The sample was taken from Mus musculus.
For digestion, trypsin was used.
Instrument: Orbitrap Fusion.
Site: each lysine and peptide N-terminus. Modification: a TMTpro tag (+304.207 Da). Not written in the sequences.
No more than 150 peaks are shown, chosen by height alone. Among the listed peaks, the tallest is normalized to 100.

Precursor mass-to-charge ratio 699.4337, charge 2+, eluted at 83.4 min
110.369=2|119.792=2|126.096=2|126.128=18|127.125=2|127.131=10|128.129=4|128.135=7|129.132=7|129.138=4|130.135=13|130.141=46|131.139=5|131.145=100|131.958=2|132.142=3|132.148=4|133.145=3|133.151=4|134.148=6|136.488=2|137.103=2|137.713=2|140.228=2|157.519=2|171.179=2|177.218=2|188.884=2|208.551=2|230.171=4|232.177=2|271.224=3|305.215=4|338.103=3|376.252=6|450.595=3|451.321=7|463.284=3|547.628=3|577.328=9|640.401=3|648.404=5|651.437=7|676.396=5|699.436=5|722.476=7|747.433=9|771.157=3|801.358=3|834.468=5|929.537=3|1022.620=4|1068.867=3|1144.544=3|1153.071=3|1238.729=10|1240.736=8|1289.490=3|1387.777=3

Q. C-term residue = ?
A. Lysine, i.e. K.

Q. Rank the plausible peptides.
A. ASNVASIK (99%)

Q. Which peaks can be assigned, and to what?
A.
* 126.128 = reporter ion
* 127.125 = reporter ion
* 127.131 = reporter ion
* 128.129 = reporter ion
* 128.135 = reporter ion
* 129.132 = reporter ion
* 129.138 = reporter ion
* 130.135 = reporter ion
* 130.141 = reporter ion
* 131.139 = reporter ion
* 131.145 = reporter ion
* 132.142 = reporter ion
* 132.148 = reporter ion
* 133.145 = reporter ion
* 133.151 = reporter ion
* 134.148 = reporter ion
* 305.215 = intact tag
* 376.252 = b1
* 451.321 = y1
* 463.284 = b2
* 577.328 = b3
* 648.404 = a4
* 651.437 = y3
* 676.396 = b4
* 699.436 = prec(2+)
* 722.476 = y4
* 747.433 = b5
* 834.468 = b6
* 929.537 = b7-18
* 1022.620 = y7

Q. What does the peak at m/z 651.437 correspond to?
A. m/z 651.437 is labelled y3, which refers to the last 3 residues (SIK), charge 1+.